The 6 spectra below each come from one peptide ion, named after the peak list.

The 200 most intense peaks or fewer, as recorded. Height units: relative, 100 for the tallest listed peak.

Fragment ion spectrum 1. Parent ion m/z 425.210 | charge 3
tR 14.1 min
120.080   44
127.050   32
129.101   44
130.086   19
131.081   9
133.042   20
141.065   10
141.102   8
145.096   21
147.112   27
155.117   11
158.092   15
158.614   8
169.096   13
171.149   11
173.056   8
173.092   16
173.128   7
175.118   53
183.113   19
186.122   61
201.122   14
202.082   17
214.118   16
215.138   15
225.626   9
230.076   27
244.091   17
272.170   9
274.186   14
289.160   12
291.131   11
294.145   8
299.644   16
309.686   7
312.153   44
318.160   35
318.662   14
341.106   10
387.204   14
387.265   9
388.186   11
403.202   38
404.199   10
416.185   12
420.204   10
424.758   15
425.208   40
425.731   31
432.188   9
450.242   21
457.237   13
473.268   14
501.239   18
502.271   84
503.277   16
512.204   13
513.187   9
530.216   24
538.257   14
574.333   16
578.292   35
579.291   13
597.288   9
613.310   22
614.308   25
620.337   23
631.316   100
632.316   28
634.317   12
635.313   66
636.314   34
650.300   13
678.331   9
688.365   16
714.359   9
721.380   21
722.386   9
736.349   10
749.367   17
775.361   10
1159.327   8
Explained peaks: 175.118 is y1 +R, 289.160 is y2 +N, 403.202 is y3 +N, 502.271 is y4 +V, 631.316 is y5 +E, 173.092 is b2 +TA, 530.216 is b5 +DQN, 158.092 is y1-NH3, 613.310 is y5-H2O, 512.204 is b5-H2O, 513.187 is b5-NH3, 145.096 is a2, 425.208 is parent^3+, 503.277 is y4 13C, 632.316 is y5 13C
Potential peptides:
1. TADQNIEVNNR - confident, 99%
Modified residues: none
Calculated mass: 1272.6058 Da

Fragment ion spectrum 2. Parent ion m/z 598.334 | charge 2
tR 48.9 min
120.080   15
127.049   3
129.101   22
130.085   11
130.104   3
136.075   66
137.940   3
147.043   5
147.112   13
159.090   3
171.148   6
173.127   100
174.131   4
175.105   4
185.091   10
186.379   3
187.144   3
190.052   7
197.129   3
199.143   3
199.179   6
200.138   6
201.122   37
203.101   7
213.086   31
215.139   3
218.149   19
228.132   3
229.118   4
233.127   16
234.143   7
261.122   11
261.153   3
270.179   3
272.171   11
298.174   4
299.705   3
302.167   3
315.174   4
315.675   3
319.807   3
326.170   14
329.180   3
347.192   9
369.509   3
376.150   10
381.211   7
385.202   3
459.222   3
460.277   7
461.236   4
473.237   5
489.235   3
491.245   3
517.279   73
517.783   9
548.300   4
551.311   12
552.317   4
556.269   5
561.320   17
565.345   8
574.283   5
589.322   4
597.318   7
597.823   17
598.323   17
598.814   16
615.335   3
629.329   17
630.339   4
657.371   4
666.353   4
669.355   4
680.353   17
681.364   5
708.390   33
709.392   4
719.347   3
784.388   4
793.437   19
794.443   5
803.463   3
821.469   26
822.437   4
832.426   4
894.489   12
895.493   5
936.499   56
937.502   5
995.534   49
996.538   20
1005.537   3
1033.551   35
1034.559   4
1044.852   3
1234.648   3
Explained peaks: 147.112 is y1 +K, 234.143 is y2 +S, 381.211 is y3 +F, 551.311 is y5 +GL, 680.353 is y6 +E, 793.437 is y7 +L, 894.489 is y8 +T, 995.534 is y9 +T, 201.122 is b2 +TV, 302.167 is b3 +T, 129.101 is y1-H2O, 130.085 is y1-NH3, 385.202 is b4-H2O, 173.127 is a2, 589.322 is parent-H2O^2+, 120.080 is immonium F, 130.104 is y1-H2O 13C, 174.131 is a2 13C, 552.317 is y5 13C, 794.443 is y7 13C, 895.493 is y8 13C, 996.538 is y9 13C
Potential peptides:
1. TVTTLEGLFSK - confident, 99%
Modified residues: none
Calculated mass: 1194.6496 Da
Protein's organism: Caenorhabditis elegans

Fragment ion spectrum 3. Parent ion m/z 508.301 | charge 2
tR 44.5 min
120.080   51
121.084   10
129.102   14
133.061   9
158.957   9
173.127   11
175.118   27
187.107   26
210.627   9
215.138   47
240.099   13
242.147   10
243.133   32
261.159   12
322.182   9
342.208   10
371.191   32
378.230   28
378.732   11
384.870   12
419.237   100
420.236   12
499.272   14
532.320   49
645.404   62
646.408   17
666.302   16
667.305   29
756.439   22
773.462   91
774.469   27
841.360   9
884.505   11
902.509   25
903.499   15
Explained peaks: 175.118 is y1 +R, 322.182 is y2 +F, 419.237 is y3 +P, 532.320 is y4 +I, 645.404 is y5 +I, 773.462 is y6 +Q, 902.509 is y7 +E, 243.133 is b2 +IE, 371.191 is b3 +Q, 756.439 is y6-NH3, 884.505 is y7-H2O, 215.138 is a2, 242.147 is internal QI, 120.080 is immonium F, 121.084 is immonium F 13C, 420.236 is y3 13C, 646.408 is y5 13C, 774.469 is y6 13C
Potential peptides:
1. IEQIIPFR - confident, 99%
Modified residues: none
Calculated mass: 1014.5862 Da
Protein's organism: Caenorhabditis elegans

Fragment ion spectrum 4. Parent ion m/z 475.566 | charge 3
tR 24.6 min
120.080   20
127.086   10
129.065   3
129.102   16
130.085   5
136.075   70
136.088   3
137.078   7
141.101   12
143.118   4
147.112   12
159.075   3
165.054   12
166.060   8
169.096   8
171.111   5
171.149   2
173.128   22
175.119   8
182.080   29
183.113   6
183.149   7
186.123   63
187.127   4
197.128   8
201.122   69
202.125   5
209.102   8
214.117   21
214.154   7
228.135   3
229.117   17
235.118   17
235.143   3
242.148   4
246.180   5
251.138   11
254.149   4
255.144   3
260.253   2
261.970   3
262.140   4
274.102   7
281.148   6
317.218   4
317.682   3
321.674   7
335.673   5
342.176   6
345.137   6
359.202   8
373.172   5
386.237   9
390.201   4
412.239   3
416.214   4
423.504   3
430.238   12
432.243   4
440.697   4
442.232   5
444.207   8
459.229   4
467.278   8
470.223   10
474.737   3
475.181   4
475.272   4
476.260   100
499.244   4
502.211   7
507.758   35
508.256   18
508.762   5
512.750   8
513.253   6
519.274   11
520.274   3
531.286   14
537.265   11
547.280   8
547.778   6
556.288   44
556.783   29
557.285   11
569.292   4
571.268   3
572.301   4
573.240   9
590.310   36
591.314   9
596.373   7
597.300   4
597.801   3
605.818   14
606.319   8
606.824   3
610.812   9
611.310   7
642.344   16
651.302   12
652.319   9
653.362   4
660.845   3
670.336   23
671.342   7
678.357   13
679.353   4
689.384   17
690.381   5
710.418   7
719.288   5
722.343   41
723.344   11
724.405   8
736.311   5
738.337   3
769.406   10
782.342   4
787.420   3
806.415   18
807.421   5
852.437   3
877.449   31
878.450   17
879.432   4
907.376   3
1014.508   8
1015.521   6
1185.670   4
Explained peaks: 147.112 is y1 +K, 246.180 is y2 +V, 317.218 is y3 +A, 432.243 is y4 +D, 519.274 is y5 +S, 590.310 is y6 +A, 689.384 is y7 +V, 852.437 is y8 +Y, 214.117 is b2 +NV, 342.176 is b3 +Q, 502.211 is b4 +C[+57.0215], 573.240 is b5 +A, 736.311 is b6 +Y, 129.102 is y1-H2O, 130.085 is y1-NH3, 251.138 is y5-H2O^2+, 572.301 is y6-H2O, 719.288 is b6-NH3, 186.123 is a2, 274.102 is internal ASD, 345.137 is internal ASDA, 373.172 is internal VASD, 136.075 is immonium Y, 137.078 is immonium Y 13C, 187.127 is a2 13C, 520.274 is y5 13C, 591.314 is y6 13C
Potential peptides:
1. NVQC[+57.0215]AYVASDAVK - confident, 99%
Modified residues: carbamidomethylation on C4
Calculated mass: 1423.6766 Da
Protein's organism: Caenorhabditis elegans

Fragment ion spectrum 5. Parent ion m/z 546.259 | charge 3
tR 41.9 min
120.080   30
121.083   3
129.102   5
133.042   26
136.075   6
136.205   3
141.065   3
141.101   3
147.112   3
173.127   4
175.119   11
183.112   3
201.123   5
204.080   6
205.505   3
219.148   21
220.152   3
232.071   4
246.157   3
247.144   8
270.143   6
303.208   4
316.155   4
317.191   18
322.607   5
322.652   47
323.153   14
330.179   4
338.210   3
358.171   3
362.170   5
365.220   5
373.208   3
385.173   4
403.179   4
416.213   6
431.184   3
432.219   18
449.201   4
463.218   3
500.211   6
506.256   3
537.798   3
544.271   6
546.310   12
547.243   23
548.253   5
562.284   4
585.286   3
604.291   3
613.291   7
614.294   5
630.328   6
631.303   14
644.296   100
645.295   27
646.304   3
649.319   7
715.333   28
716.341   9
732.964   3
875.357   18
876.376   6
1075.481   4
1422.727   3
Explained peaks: 175.119 is y1 +R, 246.157 is y2 +A, 317.191 is y3 +A, 432.219 is y4 +D, 644.296 is y6 +PD, 322.652 is y6^2+, 715.333 is y7 +A, 358.171 is y7^2+, 875.357 is y8 +C[+57.0215], 1075.481 is y10 +SL, 247.144 is b2 +FV, 362.170 is b3 +D, 449.201 is b4 +S, 562.284 is b5 +L, 649.319 is b6 +S, 544.271 is b5-H2O, 631.303 is b6-H2O, 219.148 is a2, 173.127 is internal SL-CO, 183.112 is internal SL-H2O, 201.123 is internal SL, 403.179 is internal DSLS, 120.080 is immonium F, 133.042 is immonium C(cam), 121.083 is immonium F 13C, 220.152 is a2 13C, 323.153 is y6^2+ 13C, 645.295 is y6 13C, 646.304 is y6 13C2, 716.341 is y7 13C
Potential peptides:
1. FVDSLSLC[+57.0215]APDDAAR - confident, 99%
Modified residues: carbamidomethylation on C8
Calculated mass: 1635.7563 Da
Protein's organism: Caenorhabditis elegans

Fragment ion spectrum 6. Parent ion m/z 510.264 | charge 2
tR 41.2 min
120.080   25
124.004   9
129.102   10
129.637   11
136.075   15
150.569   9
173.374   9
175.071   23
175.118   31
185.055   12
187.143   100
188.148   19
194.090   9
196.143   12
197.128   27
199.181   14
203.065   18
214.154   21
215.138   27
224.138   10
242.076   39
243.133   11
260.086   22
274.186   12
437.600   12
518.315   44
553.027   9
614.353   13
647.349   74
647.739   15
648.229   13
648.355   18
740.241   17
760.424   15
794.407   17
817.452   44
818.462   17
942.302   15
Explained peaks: 175.118 is y1 +R, 274.186 is y2 +V, 518.315 is y4 +MI, 647.349 is y5 +E, 760.424 is y6 +L, 817.452 is y7 +G, 203.065 is b2 +DS, 260.086 is b3 +G, 185.055 is b2-H2O, 242.076 is b3-H2O, 175.071 is a2, 215.138 is internal LE-CO, 243.133 is internal LE, 648.355 is y5 13C, 818.462 is y7 13C
Potential peptides:
1. DSGLEMIVR - confident, 99%
Modified residues: none
Calculated mass: 1018.5117 Da
Protein's organism: Caenorhabditis elegans

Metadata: The origin of the sample is Caenorhabditis elegans. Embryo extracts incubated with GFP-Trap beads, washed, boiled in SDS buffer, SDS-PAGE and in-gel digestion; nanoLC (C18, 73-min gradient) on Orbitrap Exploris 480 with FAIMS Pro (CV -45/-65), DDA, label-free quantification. Peptides were produced with trypsin as the protease. Run on Orbitrap Exploris 480, fragmented with HCD.